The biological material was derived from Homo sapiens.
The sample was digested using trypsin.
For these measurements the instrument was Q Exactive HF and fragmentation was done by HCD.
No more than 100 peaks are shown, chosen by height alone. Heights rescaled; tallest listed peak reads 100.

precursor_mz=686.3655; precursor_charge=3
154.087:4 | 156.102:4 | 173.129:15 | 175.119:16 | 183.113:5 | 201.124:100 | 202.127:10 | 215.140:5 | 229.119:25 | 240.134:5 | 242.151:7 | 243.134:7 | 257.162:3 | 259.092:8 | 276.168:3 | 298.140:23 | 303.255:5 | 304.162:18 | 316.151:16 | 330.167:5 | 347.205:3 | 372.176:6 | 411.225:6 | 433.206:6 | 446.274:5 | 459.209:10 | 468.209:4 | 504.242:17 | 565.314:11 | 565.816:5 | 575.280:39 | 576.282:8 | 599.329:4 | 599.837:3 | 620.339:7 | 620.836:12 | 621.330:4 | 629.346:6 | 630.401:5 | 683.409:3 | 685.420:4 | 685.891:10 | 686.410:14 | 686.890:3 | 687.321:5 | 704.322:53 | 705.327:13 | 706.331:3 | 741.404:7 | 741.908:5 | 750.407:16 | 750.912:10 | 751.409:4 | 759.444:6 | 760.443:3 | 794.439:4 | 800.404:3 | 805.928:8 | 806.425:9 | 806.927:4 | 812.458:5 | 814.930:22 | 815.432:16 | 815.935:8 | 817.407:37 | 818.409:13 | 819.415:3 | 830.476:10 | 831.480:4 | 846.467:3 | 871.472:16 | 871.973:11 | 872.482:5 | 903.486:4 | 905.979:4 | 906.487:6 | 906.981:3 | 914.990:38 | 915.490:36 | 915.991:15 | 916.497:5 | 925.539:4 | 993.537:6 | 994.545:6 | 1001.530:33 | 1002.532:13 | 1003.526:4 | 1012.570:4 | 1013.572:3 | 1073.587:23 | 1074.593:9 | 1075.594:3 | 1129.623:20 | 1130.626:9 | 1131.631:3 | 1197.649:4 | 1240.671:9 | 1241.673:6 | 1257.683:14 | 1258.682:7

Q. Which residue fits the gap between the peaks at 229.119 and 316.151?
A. With a residue mass of 87.032, serine (S) matches the gap of 87.032.

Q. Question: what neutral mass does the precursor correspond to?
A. (m/z − 1.00728) × 3 = 2056.075 Da.

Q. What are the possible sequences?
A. DLSLEEIQKK[Propionyl]LEAAEER 0.90

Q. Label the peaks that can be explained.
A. 175.12 -> y1 +R | 304.16 -> y2 +E | 433.21 -> y3 +E | 504.24 -> y4 +A | 575.28 -> y5 +A | 704.32 -> y6 +E | 817.41 -> y7 +L | 1001.53 -> y8 +K[Propionyl] | 1129.62 -> y9 +K | 565.31 -> y9^2 | 1257.68 -> y10 +Q | 629.35 -> y10^2 | 750.41 -> y12^2 +EI | 814.93 -> y13^2 +E | 871.47 -> y14^2 +L | 914.99 -> y15^2 +S | 229.12 -> b2 +DL | 316.15 -> b3 +S | 800.40 -> b7 | 1240.67 -> b10 +QKK[Propionyl] | 620.34 -> y10-H2O^2 | 741.40 -> y12-H2O^2 | 805.93 -> y13-H2O^2 | 905.98 -> y15-H2O^2 | 298.14 -> b3-H2O | 411.23 -> b4-H2O | 201.12 -> a2 | 215.14 -> int. LE-CO | 242.15 -> int. IQ | 243.13 -> int. LE | 257.16 -> int. QK | 259.09 -> int. EE | 330.17 -> int. SLE | 372.18 -> int. LEE | 459.21 -> int. SLEE | 202.13 -> a2 isotope | 565.82 -> y9^2 isotope | 576.28 -> y5 isotope | 705.33 -> y6 isotope | 706.33 -> y6 2nd isotope | 741.91 -> y12-H2O^2 isotope | 750.91 -> y12^2 isotope | 751.41 -> y12^2 2nd isotope | 806.43 -> y13-H2O^2 isotope | 806.93 -> y13-H2O^2 2nd isotope | 815.43 -> y13^2 isotope | 815.94 -> y13^2 2nd isotope | 818.41 -> y7 isotope | 819.42 -> y7 2nd isotope | 871.97 -> y14^2 isotope | 872.48 -> y14^2 2nd isotope | 906.49 -> y15-H2O^2 isotope | 906.98 -> y15-H2O^2 2nd isotope | 915.49 -> y15^2 isotope | 915.99 -> y15^2 2nd isotope | 916.50 -> y15^2 3rd isotope | 1002.53 -> y8 isotope | 1130.63 -> y9 isotope | 1131.63 -> y9 2nd isotope | 1241.67 -> b10 isotope | 1258.68 -> y10 isotope

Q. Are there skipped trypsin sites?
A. Cleavage was missed after K9, for a total of 1.

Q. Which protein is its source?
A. Stathmin (STMN1, P16949), residues 44 to 60 (shared; other genes: 1).